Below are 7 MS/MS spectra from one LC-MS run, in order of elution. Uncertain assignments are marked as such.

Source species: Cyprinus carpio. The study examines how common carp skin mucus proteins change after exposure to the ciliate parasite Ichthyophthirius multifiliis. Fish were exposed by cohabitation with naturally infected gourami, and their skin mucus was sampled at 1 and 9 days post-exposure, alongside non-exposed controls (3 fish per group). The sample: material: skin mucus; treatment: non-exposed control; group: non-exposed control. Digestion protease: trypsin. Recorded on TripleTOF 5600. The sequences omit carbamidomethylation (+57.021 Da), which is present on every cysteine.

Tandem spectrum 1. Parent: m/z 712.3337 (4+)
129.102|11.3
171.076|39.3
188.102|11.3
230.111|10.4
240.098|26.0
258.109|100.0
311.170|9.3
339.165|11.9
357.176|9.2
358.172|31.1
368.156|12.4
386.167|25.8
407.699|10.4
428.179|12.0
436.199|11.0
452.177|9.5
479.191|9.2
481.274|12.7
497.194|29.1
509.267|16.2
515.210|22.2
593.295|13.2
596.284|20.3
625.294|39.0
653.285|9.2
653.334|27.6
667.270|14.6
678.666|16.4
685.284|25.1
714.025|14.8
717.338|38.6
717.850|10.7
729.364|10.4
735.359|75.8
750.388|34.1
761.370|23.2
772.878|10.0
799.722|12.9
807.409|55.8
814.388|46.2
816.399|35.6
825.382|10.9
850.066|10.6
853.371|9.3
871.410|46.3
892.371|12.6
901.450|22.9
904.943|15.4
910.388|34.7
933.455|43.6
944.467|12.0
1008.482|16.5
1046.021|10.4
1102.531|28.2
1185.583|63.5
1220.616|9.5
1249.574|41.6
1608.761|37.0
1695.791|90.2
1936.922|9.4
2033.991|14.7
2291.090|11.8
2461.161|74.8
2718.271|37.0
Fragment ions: none
Peptide call: no peptide assigned

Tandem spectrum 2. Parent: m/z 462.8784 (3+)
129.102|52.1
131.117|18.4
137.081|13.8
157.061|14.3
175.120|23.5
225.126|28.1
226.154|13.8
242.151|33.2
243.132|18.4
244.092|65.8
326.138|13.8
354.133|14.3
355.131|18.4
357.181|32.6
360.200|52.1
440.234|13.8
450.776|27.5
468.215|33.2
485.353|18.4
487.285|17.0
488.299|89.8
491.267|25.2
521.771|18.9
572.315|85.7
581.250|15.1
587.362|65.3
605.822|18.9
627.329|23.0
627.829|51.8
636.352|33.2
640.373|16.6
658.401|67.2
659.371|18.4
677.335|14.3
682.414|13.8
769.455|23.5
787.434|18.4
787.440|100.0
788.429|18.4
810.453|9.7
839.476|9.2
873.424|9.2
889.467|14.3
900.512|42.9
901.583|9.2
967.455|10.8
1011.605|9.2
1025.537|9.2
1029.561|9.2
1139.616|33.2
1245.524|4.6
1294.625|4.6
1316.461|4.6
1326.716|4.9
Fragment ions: none
Peptide call: none found

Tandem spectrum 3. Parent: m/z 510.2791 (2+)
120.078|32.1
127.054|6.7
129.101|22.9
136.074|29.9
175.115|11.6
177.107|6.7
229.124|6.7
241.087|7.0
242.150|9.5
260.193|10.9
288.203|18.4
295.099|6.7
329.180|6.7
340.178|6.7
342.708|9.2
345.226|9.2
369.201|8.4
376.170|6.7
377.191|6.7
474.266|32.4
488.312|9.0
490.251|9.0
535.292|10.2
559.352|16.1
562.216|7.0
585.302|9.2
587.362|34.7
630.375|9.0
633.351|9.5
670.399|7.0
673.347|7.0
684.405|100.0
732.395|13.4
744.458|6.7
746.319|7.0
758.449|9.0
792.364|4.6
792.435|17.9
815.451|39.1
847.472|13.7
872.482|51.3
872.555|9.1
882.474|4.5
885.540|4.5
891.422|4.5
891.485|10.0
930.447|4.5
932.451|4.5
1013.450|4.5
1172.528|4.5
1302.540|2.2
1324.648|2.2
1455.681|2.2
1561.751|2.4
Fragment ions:
mz,ion
260.19,y(2)
488.31,y(4)
758.45,y(7)
815.45,y(8)
872.48,y(9)
129.10,y(1)-H2O
684.41,y(6)-NH3
120.08,imm F
Peptide call: FGGGNVEVLK
Estimated confidence: probable
Other candidates: none close
Calculated mass: 1018.5447 Da
Error: -1.1 ppm
Cleavages seen: 5 of 9
Order not shown by the fragments: G4-V6, E7-V8, L9-K10

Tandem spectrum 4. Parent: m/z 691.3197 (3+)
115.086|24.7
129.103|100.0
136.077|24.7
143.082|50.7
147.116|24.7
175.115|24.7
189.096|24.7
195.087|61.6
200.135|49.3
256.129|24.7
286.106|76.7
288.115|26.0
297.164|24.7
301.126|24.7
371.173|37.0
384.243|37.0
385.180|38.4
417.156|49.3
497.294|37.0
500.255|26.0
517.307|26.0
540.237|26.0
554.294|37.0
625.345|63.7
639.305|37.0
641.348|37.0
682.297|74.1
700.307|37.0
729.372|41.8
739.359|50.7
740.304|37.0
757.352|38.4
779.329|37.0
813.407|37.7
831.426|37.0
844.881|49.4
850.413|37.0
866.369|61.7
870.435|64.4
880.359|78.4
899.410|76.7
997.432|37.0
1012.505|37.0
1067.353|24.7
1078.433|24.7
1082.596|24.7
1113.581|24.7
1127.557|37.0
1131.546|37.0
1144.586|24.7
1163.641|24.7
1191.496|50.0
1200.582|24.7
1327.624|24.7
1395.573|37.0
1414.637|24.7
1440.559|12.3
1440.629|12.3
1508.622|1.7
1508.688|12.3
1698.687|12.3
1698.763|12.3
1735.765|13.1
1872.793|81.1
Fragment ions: none
Peptide call: none found

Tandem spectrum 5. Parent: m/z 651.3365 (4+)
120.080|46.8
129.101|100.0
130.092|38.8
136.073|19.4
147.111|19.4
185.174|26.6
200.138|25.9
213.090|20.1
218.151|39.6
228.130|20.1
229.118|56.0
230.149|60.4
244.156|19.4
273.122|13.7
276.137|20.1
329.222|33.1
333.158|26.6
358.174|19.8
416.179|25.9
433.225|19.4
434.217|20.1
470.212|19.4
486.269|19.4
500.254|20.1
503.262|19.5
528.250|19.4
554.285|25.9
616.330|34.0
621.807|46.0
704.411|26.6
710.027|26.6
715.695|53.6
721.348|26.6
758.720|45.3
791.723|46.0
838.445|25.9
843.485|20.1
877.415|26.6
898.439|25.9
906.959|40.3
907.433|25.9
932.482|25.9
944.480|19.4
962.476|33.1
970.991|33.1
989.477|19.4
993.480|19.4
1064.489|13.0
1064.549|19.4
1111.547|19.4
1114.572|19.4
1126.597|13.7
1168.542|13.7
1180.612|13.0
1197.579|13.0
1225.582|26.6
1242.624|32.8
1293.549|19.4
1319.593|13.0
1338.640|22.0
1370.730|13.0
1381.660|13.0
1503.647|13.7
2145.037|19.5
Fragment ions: none
Peptide call: none found

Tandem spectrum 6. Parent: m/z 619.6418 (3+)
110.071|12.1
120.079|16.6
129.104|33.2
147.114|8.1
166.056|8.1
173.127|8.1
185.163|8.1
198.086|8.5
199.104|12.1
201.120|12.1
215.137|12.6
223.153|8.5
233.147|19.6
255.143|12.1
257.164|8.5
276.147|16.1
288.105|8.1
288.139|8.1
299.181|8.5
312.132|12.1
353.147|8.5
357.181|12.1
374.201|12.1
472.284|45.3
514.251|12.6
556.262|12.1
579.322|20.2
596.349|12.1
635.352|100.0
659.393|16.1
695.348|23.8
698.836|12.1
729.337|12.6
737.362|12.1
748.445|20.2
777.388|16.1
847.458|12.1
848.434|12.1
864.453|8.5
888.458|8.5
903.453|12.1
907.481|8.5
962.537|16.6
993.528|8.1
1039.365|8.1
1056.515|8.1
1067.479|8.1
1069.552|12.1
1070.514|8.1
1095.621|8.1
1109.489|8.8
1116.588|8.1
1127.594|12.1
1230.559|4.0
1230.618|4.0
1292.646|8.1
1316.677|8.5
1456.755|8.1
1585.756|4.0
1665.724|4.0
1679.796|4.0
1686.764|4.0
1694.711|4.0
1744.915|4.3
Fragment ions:
mz,ion
472.28,y(4)
635.35,y(5)
748.45,y(6)
1127.59,y(9)
729.34,y(12)++
1109.49,b(10)
1585.76,b(14)
255.14,y(2)-NH3
777.39,y(13)-NH3++
357.18,internal NLE
Peptide call: ATNLENSTYDLYSIPR
Estimated confidence: possible
Other candidates: none close

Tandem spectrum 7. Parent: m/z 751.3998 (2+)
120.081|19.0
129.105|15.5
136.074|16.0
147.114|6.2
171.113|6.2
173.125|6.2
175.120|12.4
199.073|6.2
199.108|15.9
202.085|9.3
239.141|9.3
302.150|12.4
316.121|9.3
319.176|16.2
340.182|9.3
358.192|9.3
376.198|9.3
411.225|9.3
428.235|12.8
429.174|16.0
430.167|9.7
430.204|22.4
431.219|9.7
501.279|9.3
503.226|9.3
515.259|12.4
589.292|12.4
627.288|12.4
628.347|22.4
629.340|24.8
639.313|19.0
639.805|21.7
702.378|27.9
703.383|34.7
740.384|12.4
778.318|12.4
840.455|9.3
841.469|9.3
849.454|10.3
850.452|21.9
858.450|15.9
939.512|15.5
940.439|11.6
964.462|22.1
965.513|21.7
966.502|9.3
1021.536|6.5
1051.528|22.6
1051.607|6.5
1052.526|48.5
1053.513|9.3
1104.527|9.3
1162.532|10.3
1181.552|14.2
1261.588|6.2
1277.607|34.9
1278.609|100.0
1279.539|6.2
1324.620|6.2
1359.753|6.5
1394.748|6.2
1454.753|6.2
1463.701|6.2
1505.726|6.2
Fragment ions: none
Peptide call: not identified